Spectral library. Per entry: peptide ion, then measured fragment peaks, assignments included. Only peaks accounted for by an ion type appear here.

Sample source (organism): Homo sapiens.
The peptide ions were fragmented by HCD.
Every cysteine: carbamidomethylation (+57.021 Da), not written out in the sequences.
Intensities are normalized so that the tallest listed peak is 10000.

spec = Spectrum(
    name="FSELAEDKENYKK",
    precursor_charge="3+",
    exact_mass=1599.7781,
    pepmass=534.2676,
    msms=[(102.056, 378, "imm(E)"), (120.081, 10000, "imm(F)"), (129.103, 1940, "y1-H2O"), (130.087, 597, "y1-NH3"), (136.076, 557, "imm(Y)"), (147.113, 969, "y1"), (157.134, 237, "int(LA-CO)"), (173.093, 159, "int(AE-CO)"), (185.129, 302, "int(LA)"), (189.088, 539, "int(SE-CO)"), (199.072, 201, "int(SE-H2O)"), (201.088, 215, "int(AE)"), (207.113, 1882, "a2"), (215.140, 707, "int(EL-CO)"), (217.083, 1313, "int(SE)"), (217.098, 562, "b2-H2O"), (235.108, 762, "b2"), (243.135, 271, "int(EL)"), (275.209, 377, "y2"), (278.114, 131, "int(NY)"), (292.167, 173, "int(YK)"), (312.157, 138, "int(SEL-H2O)"), (314.173, 142, "int(ELA)"), (330.167, 706, "int(SEL)"), (346.141, 518, "b3-H2O"), (364.151, 229, "b3"), (401.204, 173, "int(SELA)"), (405.232, 161, "y6^2+"), (438.273, 162, "y3"), (462.745, 326, "y7^2+"), (518.261, 230, "y8-H2O^2+"), (527.267, 256, "y8^2+"), (552.316, 268, "y4"), (553.780, 149, "y9-H2O^2+"), (562.784, 1245, "y9^2+"), (619.326, 1305, "y10^2+"), (663.349, 145, "y5-H2O"), (674.843, 520, "y11-H2O^2+"), (681.358, 561, "y5"), (683.847, 847, "y11^2+"), (718.357, 181, "y12-H2O^2+"), (718.858, 216, "y12-NH3^2+"), (727.364, 1995, "y12^2+"), (809.454, 432, "y6"), (924.482, 671, "y7"), (1035.516, 200, "y8-H2O"), (1053.527, 681, "y8"), (1124.562, 796, "y9"), (1237.639, 186, "y10")]
)
P(correct): 0.99

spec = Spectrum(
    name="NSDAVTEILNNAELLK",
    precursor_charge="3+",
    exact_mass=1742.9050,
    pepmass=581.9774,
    msms=[(129.103, 1628, "y1-H2O"), (130.087, 1122, "y1-NH3"), (147.114, 2579, "y1"), (174.088, 633, "a2"), (202.084, 2124, "b2"), (260.198, 1352, "y2"), (314.173, 1069, "int(AEL)"), (373.280, 1994, "y3"), (388.149, 2822, "b4"), (429.174, 1088, "int(NNAE)"), (487.217, 1730, "b5"), (502.326, 1255, "y4"), (570.254, 1131, "b6-H2O"), (573.362, 1422, "y5"), (670.381, 619, "y6-NH3"), (687.405, 3606, "y6"), (699.296, 2444, "b7-H2O"), (700.287, 2377, "b7-NH3"), (717.306, 1920, "b7"), (784.418, 1836, "y7-NH3"), (801.448, 10000, "y7"), (830.395, 1193, "b8"), (897.505, 619, "y8-NH3"), (914.533, 4525, "y8"), (1027.623, 644, "y9")]
)
P(correct): 0.99

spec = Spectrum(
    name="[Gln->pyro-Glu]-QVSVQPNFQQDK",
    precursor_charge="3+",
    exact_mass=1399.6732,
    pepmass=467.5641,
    msms=[(120.081, 4298, "imm(F)"), (129.102, 2284, "y1-H2O"), (130.086, 788, "y1-NH3"), (147.113, 2907, "y1"), (159.113, 5668, "int(VS-CO)"), (183.113, 10000, "a2"), (187.107, 2490, "int(VS)"), (211.107, 1730, "b2"), (212.103, 1922, "int(PN)"), (228.135, 599, "int(VQ)"), (262.141, 773, "y2"), (298.140, 1694, "b3"), (315.166, 1638, "int(SVQ)"), (359.174, 793, "int(PNF)"), (369.214, 1604, "a4"), (372.190, 685, "y3-H2O"), (373.172, 1965, "y3-NH3"), (379.199, 2123, "b4-H2O"), (390.198, 2085, "y3"), (397.206, 654, "b4"), (430.202, 577, "y7-NH3^2+"), (438.716, 2637, "y7^2+"), (493.741, 3466, "y8-H2O^2+"), (501.231, 2798, "y4-NH3"), (518.257, 2224, "y4"), (665.324, 2605, "y5"), (762.339, 1423, "y6-NH3"), (779.364, 826, "y6"), (859.392, 771, "y7-NH3"), (876.417, 6185, "y7")]
)
P(correct): 0.99

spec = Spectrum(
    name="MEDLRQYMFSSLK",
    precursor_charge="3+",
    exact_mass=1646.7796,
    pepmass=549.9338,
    msms=[(120.081, 10000, "imm(F)"), (129.102, 6909, "y1-H2O"), (130.086, 2571, "y1-NH3"), (136.075, 3027, "imm(Y)"), (147.112, 4202, "y1"), (173.129, 547, "int(SL-CO)"), (183.112, 434, "int(SL-H2O)"), (201.123, 889, "int(SL)"), (229.117, 408, "int(DL)"), (233.094, 1713, "a2"), (245.076, 344, "int(ED)"), (260.197, 1120, "y2"), (347.228, 410, "y3"), (434.261, 523, "y4"), (564.312, 522, "y5-NH3"), (581.331, 593, "y5"), (636.841, 1282, "y10^2+"), (694.360, 1235, "y11^2+"), (712.372, 415, "y6"), (750.364, 339, "y12-NH3^2+"), (758.873, 1593, "y12^2+")]
)
P(correct): 0.99